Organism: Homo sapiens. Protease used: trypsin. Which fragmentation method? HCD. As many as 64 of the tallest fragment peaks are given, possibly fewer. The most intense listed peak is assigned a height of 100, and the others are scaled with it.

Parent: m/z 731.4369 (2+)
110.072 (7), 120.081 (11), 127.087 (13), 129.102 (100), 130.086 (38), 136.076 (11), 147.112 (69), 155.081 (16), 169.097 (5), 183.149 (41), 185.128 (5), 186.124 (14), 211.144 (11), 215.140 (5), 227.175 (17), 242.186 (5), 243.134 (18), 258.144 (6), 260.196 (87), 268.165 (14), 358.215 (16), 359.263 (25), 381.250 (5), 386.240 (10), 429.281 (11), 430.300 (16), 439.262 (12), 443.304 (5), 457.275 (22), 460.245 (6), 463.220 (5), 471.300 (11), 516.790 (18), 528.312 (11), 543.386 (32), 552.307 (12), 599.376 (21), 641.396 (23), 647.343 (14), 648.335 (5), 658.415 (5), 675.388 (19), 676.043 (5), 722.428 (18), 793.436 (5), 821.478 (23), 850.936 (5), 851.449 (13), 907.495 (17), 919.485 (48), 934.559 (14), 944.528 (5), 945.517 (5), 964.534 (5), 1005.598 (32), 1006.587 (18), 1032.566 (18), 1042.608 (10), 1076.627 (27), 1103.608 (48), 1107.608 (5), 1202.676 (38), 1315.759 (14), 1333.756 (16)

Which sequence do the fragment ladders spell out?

The precursor's neutral mass is 1460.859 Da, given m/z 731.4369 and charge 2+.

y-ion ladder, read starting at the C-terminus, from H2O plus a proton (19.018):
y1 147.112: +128.094 = K
y2 260.196: +113.084 = L/I
y3 359.263: +99.067 = V
y4 430.300: +71.037 = A
y5 543.386: +113.086 = L/I
y6 658.415: +115.029 = D
y7 821.478: +163.063 = Y
y8 934.559: +113.081 = L/I
y9 1005.598: +71.039 = A
y10 1076.627: +71.029 = A
y? 1333.756: +257.129 = tentatively A + W, or E + K, or R + T, order unknown
From the end of the y ladder to the whole peptide (MH+): 128.11 = K

From the N-terminus, the b series, with one proton (1.007) as its origin:
b2 186.124: +185.117 = tentatively G + K, order unknown
b4 386.240: +200.116 = tentatively L/I + S, or T + V, order unknown
b5 457.275: +71.035 = A
b6 528.312: +71.037 = A
b7 641.396: +113.084 = L/I
b9 919.485: +278.089 = tentatively D + Y, or F + M, or M + M(+15.99), order unknown
b10 1032.566: +113.081 = L/I
b11 1103.608: +71.042 = A
b12 1202.676: +99.068 = V
b13 1315.759: +113.083 = L/I
(MH+ - H2O) less the final b ion: 128.10 = K

b 186.124 plus y 1333.756 differs from the neutral mass plus two protons by 57.01 = G

Together the steps give KG[gap 200.116]AALYDLAVLK, with each open stretch written as its mass. L is written for L/I.

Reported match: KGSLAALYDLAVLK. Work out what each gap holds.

200.116: SL, 200.116 by calculation
Whole peptide: calculated 1460.860 Da, measured 1460.859.

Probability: 0.99
Marked peaks: y1+ at 147.112, y2+ at 260.196, y3+ at 359.263, y4+ at 430.300, y5+ at 543.386, y6+ at 658.415, y7+ at 821.478, y8+ at 934.559, y9+ at 1005.598, y10+ at 1076.627, y13+ at 1333.756, b2+ at 186.124, b4+ at 386.240, b5+ at 457.275, b6+ at 528.312, b7+ at 641.396, b9+ at 919.485, b9++ at 460.245, b10+ at 1032.566, b10++ at 516.790, b11+ at 1103.608, b11++ at 552.307, b12+ at 1202.676, b13+ at 1315.759, y1-H2O+ at 129.102, y1-NH3+ at 130.086, y2-H2O+ at 242.186, b2-NH3+ at 169.097, b5-H2O+ at 439.262, a5+ at 429.281, parent-H2O++ at 722.428, int. LA at 185.128, int. GSL at 258.144, int. ALYD at 463.220, imm. Y at 136.076